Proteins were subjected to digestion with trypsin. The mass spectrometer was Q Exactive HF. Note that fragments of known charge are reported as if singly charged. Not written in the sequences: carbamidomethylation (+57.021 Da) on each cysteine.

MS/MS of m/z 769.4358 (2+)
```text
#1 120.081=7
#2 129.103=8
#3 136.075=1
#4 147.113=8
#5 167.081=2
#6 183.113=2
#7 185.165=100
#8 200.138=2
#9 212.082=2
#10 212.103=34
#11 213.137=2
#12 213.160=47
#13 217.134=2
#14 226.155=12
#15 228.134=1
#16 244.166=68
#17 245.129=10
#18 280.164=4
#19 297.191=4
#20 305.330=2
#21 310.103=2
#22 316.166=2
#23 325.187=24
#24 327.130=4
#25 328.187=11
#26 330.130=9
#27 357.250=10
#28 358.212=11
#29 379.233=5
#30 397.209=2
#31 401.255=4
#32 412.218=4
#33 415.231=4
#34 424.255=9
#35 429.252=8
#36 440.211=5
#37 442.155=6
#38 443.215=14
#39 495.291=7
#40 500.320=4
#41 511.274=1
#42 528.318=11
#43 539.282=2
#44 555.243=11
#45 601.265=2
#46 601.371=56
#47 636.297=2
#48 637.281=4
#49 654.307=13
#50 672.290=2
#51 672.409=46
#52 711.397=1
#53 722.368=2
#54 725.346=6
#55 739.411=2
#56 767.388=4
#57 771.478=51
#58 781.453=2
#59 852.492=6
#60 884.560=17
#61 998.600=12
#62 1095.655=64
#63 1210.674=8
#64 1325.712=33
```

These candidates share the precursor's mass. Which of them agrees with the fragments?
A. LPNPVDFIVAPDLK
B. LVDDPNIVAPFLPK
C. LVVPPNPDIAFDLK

B, LVDDPNIVAPFLPK. Number of matched b and y ions: 2 for A, 16 for B and 3 for C.

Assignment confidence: 0.99
Labelled peaks: 147.11 -> y1 | 244.17 -> y2 | 357.25 -> y3 | 601.37 -> y5 | 672.41 -> y6 | 771.48 -> y7 | 884.56 -> y8 | 998.60 -> y9 | 1095.66 -> y10 | 1210.67 -> y11 | 1325.71 -> y12 | 213.16 -> b2 | 328.19 -> b3 | 443.22 -> b4 | 654.31 -> b6 | 767.39 -> b7 | 129.10 -> y1-H2O | 226.16 -> y2-H2O | 636.30 -> b6-H2O | 637.28 -> b6-NH3 | 185.17 -> a2 | 200.14 -> internal-NI-CO | 212.10 -> internal-PN | 217.13 -> internal-PF-CO | 228.13 -> internal-NI | 245.13 -> internal-PF | 316.17 -> internal-APF | 325.19 -> internal-PNI | 327.13 -> internal-DPN | 330.13 -> internal-VDD | 358.21 -> internal-PFL | 415.23 -> internal-VAPF | 424.26 -> internal-PNIV | 429.25 -> internal-APFL | 440.21 -> internal-DPNI | 442.16 -> internal-DDPN | 495.29 -> internal-PNIVA | 120.08 -> immonium F